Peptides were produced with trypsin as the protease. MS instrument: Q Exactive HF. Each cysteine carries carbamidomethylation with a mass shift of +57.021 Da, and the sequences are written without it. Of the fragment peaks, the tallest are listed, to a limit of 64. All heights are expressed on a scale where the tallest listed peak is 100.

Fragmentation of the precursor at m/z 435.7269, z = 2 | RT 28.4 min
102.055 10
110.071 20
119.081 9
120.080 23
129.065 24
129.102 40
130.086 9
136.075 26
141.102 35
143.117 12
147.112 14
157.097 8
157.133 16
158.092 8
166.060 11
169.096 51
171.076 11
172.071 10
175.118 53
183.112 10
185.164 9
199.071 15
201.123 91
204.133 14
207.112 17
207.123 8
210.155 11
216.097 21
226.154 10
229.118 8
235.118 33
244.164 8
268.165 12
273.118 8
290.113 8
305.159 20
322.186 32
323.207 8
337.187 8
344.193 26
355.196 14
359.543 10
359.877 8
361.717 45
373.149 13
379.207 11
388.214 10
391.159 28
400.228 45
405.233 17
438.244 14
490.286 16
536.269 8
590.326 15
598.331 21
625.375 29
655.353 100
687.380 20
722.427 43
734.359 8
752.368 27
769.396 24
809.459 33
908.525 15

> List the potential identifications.
TNGYIFR, highly likely, 95%

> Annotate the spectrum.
{"120.080": "imm F", "136.075": "imm Y", "158.092": "y1-NH3", "175.118": "y1", "199.071": "b2-NH3", "216.097": "b2", "273.118": "b3", "305.159": "y2-NH3", "322.186": "y2", "598.331": "y4", "655.353": "y5", "752.368": "y6-NH3", "769.396": "y6"}

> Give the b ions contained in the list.
b2 and b3.

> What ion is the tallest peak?
The annotation at m/z 655.353 is y5, which stands for the last 5 residues (GYIFR), charge 1+.

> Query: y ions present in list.
y1, y2, y4, y5 and y6.